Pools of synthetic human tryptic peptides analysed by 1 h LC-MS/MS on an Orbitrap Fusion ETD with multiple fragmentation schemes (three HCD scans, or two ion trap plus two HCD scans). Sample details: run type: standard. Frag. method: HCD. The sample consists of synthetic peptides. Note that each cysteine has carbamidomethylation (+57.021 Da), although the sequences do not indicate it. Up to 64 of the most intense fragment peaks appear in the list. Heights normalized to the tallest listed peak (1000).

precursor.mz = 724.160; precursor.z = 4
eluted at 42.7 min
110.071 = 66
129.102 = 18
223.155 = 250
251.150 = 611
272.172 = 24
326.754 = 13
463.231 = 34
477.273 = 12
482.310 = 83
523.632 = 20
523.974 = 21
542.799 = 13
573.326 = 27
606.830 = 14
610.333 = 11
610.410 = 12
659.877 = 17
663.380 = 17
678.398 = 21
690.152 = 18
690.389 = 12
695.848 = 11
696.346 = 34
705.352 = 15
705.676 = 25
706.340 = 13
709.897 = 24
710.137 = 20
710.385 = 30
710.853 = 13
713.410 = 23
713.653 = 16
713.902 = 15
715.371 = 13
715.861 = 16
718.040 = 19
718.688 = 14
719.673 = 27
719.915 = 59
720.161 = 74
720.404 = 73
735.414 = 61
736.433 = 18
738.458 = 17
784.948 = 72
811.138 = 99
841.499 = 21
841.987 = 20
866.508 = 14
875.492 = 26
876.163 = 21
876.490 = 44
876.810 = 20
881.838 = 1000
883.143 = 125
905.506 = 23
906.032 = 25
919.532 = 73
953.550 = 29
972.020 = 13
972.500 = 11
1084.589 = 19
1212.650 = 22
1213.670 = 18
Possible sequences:
- HLPDLAARGTLPLNVIQMSQQKPLPR | high, 99%
Neutral mass: 2892.611 Da
Assigned peaks: 272.17 y2; 482.31 y4; 610.41 y5; 738.46 y6; 866.51 y7; 953.55 y8; 477.27 y8(2+); 1084.59 y9; 542.80 y9(2+); 1212.65 y10; 606.83 y10(2+); 663.38 y11(2+); 811.14 y22(3+); 881.84 y24(3+); 919.53 y25(3+); 251.15 b2; 463.23 b4; 573.33 b11(2+); 678.40 b13(2+); 735.41 b14(2+); 784.95 b15(2+); 523.63 b15(3+); 841.50 b16(2+); 905.51 b17(2+); 223.16 a2; 719.92 precursor-17(4+); 110.07 imm H; 720.16 precursor-17(4+) M+1